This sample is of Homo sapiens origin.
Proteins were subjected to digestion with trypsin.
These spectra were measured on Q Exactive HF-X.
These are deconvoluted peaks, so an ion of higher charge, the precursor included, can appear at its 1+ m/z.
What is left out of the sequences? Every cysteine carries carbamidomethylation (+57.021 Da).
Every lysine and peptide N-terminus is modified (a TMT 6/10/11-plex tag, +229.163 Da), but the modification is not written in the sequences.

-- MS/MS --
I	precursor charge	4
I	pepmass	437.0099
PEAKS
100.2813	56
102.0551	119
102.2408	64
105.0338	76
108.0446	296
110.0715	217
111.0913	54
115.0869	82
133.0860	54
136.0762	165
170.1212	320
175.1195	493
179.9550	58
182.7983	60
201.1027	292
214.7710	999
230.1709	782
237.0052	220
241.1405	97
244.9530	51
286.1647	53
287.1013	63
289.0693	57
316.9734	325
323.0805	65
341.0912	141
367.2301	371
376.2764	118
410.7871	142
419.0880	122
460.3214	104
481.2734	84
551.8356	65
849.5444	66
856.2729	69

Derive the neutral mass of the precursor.
Mass (neutral) 1744.010 Da, computed as (m/z − 1.00728) × 4.

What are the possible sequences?
HNEESVSKK
Posterior probability: 0.99

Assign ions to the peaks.
376.2764 y1, 410.7871 y3++, 460.3214 y4++, 367.2301 b1, 481.2734 b2, 241.1405 b2++, 102.0551 Imm-E, 110.0715 Imm-H, 230.1709 whole tag

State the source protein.
Early endosome antigen 1 (EEA1, Q15075), residues 325 to 333.

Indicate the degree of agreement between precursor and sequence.
Error +1.0 ppm vs. calculated m/z 437.0095.

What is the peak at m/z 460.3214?
It is y4++ at m/z 460.3214: the last 4 residues (VSKK), charge 2+.